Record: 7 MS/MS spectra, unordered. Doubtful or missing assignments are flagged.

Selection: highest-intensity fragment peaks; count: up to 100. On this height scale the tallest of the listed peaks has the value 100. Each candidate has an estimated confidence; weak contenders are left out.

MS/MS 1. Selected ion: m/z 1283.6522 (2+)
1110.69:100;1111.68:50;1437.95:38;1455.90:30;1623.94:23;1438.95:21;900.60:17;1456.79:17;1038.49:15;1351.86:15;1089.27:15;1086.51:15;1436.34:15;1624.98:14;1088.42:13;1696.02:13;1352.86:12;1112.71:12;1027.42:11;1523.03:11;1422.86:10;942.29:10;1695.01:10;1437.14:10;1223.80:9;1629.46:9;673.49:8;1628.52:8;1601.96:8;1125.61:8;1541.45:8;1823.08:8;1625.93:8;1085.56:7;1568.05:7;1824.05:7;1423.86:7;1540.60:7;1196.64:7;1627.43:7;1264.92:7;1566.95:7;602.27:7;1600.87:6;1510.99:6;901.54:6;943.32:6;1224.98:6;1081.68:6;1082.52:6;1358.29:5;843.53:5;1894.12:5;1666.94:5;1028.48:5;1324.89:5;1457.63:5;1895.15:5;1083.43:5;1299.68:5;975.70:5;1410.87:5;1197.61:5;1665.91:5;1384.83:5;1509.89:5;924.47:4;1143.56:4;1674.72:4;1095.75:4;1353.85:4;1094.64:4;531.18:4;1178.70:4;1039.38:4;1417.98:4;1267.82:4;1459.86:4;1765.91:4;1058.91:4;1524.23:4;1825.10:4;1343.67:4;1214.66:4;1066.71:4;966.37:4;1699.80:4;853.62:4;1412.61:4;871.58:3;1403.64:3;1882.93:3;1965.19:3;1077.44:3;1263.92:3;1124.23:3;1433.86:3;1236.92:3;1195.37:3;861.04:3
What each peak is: {"1110.69": "y14", "1111.68": "y14 isotope", "1455.90": "b18", "1623.94": "y21", "900.60": "y12", "1456.79": "b18 isotope", "1038.49": "b13-H2O", "1351.86": "y17", "1624.98": "y21 isotope", "1352.86": "y17 isotope", "1422.86": "y18", "1695.01": "y22", "1223.80": "y15", "673.49": "y9", "1125.61": "b14-H2O", "1823.08": "y24", "1568.05": "y20 isotope", "1824.05": "y24 isotope", "1423.86": "y18 isotope", "1196.64": "b15-H2O", "1566.95": "y20", "602.27": "y8", "901.54": "y12 isotope", "1224.98": "y15 isotope", "1894.12": "y25", "1666.94": "b20 isotope", "1895.15": "y25 isotope", "1665.91": "b20", "1509.89": "y19", "924.47": "b11-H2O", "1143.56": "b14", "1039.38": "b13-H2O isotope", "1214.66": "b15", "853.62": "b10-H2O", "871.58": "b10"}
Peptide call: LTDAAAEAGAAGGSAAGLPLGGLAAGGGGAGR isolated at M+1 (prob. 99%)
Modifications: none
Calculated mass: 2564.2943 Da
Share of listed intensity explained: 51%
Source protein: Uncharacterized protein (CHLRE_13g578100v5, A0A2K3D060)
Observed mass: 2565.290 Da (M+1 peak)

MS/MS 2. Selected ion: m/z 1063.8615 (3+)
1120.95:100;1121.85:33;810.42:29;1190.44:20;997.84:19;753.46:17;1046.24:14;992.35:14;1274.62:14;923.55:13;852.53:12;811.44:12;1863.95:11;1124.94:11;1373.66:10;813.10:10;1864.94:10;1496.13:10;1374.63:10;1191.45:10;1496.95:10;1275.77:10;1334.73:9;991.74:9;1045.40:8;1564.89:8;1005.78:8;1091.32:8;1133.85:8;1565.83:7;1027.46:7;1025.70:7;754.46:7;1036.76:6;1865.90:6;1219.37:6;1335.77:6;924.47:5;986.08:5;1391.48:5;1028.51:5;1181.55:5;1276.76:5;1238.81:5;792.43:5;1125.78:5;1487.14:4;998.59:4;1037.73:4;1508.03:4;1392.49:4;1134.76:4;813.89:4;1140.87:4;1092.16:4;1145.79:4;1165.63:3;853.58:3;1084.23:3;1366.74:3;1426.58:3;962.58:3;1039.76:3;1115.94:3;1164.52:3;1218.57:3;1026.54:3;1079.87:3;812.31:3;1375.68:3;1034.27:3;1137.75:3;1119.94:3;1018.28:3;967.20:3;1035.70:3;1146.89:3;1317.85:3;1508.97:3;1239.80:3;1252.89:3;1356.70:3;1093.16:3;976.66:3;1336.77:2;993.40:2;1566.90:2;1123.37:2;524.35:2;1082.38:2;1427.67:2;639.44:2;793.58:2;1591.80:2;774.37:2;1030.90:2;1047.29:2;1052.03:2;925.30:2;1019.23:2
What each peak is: {"810.42": "y6", "753.46": "y5", "923.55": "y7", "811.44": "y6 isotope", "813.10": "y14++", "1496.13": "y26++", "754.46": "y5 isotope", "1219.37": "b23++", "924.47": "y7 isotope", "1391.48": "y24++", "1238.81": "y10", "792.43": "y6-H2O", "1137.75": "y9", "1317.85": "y23++", "1239.80": "y10 isotope", "976.66": "b18++", "524.35": "y3", "639.44": "y4", "793.58": "y6-H2O isotope"}
Peptide call: VVPLFETLDDLHN(+0.98)APGTMTTLLGNDWYR (prob. 70%); else VVPLFETLDDLHNAPGTMTTLLGNDWYR isolated at M+1 (prob. 15%)
Observed mass: 3188.563 Da

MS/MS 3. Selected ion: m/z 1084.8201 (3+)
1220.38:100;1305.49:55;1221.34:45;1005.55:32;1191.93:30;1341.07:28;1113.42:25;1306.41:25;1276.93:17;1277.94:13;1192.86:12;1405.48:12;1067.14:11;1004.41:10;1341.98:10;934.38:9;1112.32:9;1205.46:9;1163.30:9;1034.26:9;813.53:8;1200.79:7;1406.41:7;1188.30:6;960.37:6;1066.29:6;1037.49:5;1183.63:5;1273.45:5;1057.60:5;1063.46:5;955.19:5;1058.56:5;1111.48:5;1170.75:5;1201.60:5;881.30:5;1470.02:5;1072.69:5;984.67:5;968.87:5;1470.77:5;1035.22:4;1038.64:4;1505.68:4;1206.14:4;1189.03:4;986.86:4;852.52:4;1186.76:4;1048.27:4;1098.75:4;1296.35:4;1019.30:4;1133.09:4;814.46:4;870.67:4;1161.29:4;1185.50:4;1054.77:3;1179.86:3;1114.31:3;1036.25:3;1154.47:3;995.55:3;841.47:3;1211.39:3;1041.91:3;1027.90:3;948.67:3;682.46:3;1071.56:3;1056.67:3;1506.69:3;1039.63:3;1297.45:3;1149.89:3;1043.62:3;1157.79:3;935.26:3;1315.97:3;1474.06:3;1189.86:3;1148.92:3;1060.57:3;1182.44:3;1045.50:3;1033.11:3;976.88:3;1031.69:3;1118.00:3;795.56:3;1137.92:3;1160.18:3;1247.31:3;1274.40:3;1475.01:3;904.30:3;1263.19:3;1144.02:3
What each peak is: {"1220.38": "y20++", "1305.49": "y22++", "1191.93": "y19++", "1341.07": "y23++", "1276.93": "y21++", "1405.48": "y24++", "1004.41": "y26+++", "1163.30": "y18++", "1034.26": "y16++", "813.53": "b8", "814.46": "b8 isotope", "1185.50": "b12", "841.47": "y6", "1071.56": "y8"}
Peptide call: ELAEEAGLGGEEMQ(+0.98)DVM(+15.99)YLVTEYKEDMR (prob. 85%)
Modifications: deamidation on Q14 and oxidation on M17
Calculated mass: 3251.4196 Da
Share of listed intensity explained: 37%
Source protein: Uncharacterized protein (CHLRE_07g313450v5, A0A2K3DII2)
Observed mass: 3251.438 Da

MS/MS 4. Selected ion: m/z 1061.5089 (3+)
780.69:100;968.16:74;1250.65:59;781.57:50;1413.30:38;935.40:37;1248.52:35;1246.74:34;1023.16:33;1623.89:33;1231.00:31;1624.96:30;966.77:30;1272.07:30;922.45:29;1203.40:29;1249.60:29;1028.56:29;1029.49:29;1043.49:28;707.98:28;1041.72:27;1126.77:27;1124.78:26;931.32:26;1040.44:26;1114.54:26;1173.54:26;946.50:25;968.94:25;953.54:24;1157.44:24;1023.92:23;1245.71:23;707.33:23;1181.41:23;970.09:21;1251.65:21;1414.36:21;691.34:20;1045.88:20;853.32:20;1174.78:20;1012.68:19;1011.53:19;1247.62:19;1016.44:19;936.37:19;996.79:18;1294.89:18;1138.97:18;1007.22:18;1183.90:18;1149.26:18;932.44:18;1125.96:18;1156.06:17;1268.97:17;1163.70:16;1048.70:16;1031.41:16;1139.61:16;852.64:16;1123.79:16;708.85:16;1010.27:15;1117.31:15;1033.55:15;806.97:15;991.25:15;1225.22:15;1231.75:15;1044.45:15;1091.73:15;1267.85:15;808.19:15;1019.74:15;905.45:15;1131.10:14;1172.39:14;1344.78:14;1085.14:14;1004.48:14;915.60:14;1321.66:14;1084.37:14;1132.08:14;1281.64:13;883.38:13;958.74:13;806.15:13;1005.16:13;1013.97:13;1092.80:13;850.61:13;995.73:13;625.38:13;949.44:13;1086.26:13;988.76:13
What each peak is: {"1250.65": "y12", "935.40": "y9", "966.77": "b16++", "1203.40": "y22++", "1251.65": "y12 isotope", "691.34": "y7", "936.37": "y9 isotope", "1138.97": "y21++", "1010.27": "b17++", "905.45": "b7", "806.15": "y8", "995.73": "y19++"}
Peptide call: FVETYHKWTKPSVTNISLDEDSDEAGGR isolated at M+1 (prob. 90%)
Modifications: none
Calculated mass: 3180.5000 Da
Share of listed intensity explained: 13%
Observed mass: 3181.505 Da (M+1 peak)

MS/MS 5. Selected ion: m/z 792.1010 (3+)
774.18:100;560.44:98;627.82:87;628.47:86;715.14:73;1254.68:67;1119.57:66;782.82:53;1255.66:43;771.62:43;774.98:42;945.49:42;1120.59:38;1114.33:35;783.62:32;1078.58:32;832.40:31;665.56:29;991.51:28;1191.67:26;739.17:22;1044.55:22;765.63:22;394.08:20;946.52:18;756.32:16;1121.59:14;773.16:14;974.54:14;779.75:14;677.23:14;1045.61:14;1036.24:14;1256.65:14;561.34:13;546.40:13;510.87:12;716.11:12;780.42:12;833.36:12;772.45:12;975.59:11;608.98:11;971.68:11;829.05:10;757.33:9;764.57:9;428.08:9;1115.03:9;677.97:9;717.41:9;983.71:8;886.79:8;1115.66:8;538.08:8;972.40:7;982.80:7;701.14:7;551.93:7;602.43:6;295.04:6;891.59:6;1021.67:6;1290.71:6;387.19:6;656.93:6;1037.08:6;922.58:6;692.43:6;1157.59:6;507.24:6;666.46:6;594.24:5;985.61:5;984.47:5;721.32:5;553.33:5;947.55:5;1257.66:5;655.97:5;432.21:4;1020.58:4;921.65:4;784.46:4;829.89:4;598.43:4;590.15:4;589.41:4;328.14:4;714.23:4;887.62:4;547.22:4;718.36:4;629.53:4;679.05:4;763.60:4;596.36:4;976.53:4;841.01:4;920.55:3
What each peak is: {"560.44": "b10++", "627.82": "y12++", "715.14": "b13++", "1254.68": "y12", "1119.57": "b10", "1255.66": "y12 isotope", "771.62": "b14++", "945.49": "y9", "1120.59": "b10 isotope", "1114.33": "b21++", "832.40": "y8", "665.56": "b12++", "1044.55": "y10", "946.52": "y9 isotope", "677.23": "y13++", "1045.61": "y10 isotope", "1036.24": "b19++", "510.87": "b9++", "833.36": "y8 isotope", "608.98": "b11++", "971.68": "b18++", "829.05": "b15++", "717.41": "y7", "886.79": "b16++", "602.43": "y6", "1157.59": "y11", "432.21": "y4", "1020.58": "b9", "718.36": "y7 isotope", "841.01": "y16++"}
Peptide call: GHKIEQVPMVPLVLDDAVEGVK isolated at M+1 (prob. 99%)
Modifications: none
Calculated mass: 2372.2774 Da
Share of listed intensity explained: 48%
Source protein: Large ribosomal subunit protein uL4 C-terminal domain-containing protein (CHLRE_09g397697v5, A8J0I0)
Observed mass: 2373.281 Da (M+1 peak)

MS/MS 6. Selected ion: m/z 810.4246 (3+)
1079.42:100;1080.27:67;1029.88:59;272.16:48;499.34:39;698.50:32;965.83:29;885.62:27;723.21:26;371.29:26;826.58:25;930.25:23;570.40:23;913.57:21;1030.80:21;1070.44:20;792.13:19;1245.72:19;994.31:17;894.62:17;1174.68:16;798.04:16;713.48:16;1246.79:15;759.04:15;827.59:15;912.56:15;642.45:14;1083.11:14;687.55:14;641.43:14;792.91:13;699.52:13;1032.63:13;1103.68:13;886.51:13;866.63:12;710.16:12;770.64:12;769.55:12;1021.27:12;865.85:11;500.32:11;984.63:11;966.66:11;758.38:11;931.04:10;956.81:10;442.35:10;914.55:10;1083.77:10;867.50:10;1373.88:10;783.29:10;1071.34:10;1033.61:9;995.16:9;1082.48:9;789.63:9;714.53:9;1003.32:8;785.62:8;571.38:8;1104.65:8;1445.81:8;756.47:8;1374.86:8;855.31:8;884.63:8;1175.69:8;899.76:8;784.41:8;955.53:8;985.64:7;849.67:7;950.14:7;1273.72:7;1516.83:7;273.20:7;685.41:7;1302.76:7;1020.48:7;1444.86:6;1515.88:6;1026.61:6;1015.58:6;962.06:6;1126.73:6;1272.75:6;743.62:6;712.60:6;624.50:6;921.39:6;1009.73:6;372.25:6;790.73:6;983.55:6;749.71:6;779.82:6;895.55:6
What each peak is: {"1079.42": "b26++", "1029.88": "b25++", "272.16": "y2", "499.34": "y5", "698.50": "y8", "965.83": "b23++", "723.21": "b16++", "371.29": "y3", "826.58": "y10", "930.25": "b22++", "570.40": "y6", "913.57": "y11", "1245.72": "b13", "994.31": "b24++", "1174.68": "b12", "713.48": "b7", "1246.79": "b13 isotope", "827.59": "y10 isotope", "642.45": "b6", "687.55": "b15++", "641.43": "y7", "699.52": "y8 isotope", "1032.63": "b10", "1103.68": "b11", "769.55": "y9", "500.32": "y5 isotope", "984.63": "y12", "758.38": "b17++", "442.35": "y4", "914.55": "y11 isotope", "1373.88": "b15", "1033.61": "b10 isotope", "714.53": "b7 isotope", "571.38": "y6 isotope", "1104.65": "b11 isotope", "1374.86": "b15 isotope", "1175.69": "b12 isotope", "985.64": "y12 isotope", "849.67": "y21-H2O++", "1516.83": "b17 isotope", "685.41": "a7", "1302.76": "b14", "1020.48": "b25-H2O++", "1444.86": "b16", "1515.88": "b17", "1015.58": "b10-NH3", "1126.73": "y14", "372.25": "y3 isotope"}
Peptide call: EVATQLATAFAAAGAAASGAGAAGAVPR isolated at M+1 (prob. 99%)
Modifications: none
Calculated mass: 2427.2506 Da
Share of listed intensity explained: 59%
Source protein: 6-phosphogluconate dehydrogenase (CHLRE_09g401997v5, A0A2K3DF25)
Observed mass: 2428.252 Da (M+1 peak)

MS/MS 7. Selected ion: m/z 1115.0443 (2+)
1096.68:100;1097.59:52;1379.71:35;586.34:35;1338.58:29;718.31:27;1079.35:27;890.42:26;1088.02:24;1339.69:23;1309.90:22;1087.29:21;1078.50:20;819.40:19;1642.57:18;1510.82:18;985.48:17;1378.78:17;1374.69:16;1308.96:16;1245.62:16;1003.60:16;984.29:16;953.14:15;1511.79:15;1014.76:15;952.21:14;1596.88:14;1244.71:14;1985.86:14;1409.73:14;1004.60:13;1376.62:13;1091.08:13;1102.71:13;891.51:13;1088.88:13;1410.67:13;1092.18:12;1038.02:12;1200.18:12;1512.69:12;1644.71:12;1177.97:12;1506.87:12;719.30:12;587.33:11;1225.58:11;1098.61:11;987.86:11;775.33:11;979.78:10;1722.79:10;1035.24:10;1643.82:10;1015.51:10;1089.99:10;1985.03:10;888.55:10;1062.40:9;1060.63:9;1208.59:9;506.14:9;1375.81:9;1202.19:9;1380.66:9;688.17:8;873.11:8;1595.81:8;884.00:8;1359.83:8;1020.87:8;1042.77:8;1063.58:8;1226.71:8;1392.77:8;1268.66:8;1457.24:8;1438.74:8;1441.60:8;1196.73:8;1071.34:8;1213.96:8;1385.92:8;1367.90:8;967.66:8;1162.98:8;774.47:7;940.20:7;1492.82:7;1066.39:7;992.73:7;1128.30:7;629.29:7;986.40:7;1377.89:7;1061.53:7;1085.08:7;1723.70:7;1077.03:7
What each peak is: {"1338.58": "b12", "718.31": "y6", "890.42": "y8", "1339.69": "b12 isotope", "819.40": "y7", "1510.82": "b14", "985.48": "y9-H2O", "1003.60": "y9", "984.29": "b9", "1511.79": "b14 isotope", "1014.76": "y18++", "1244.71": "y11", "1985.86": "b18 isotope", "1409.73": "b13", "891.51": "y8 isotope", "1410.67": "b13 isotope", "1506.87": "y13", "719.30": "y6 isotope", "1225.58": "b11", "1722.79": "b16", "1985.03": "b18", "1208.59": "b11-NH3", "506.14": "y4", "884.00": "y15++", "1359.83": "y12", "1226.71": "b11 isotope", "1392.77": "b13-NH3", "1492.82": "b14-H2O", "1723.70": "b16 isotope"}
Peptide call: ISGGFMEFDKLIATPDMMPK isolated at M+1 (prob. 99%)
Modifications: none
Calculated mass: 2227.0727 Da
Share of listed intensity explained: 30%
Source protein: Ribosomal protein (CHLRE_02g088900v5, A8I8Z4)
Observed mass: 2228.074 Da (M+1 peak)

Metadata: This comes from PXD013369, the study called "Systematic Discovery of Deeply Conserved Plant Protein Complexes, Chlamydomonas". The sample was taken from Chlamydomonas reinhardtii. Co-fractionation mass spectrometry (CF-MS) of Chlamydomonas reinhardtii native protein extracts, used to find conserved plant protein complexes. Whole-organism extract of strain UTEX 90 was separated by size exclusion and by ion exchange chromatography. An attempted nuclear extract of the cell-wall-less strain UTEX 2337 was separated by size exclusion. Each fraction was analysed by LC-MS/MS. Cleaved with trypsin. The fragment scans are low resolution (about ±0.5 m/z).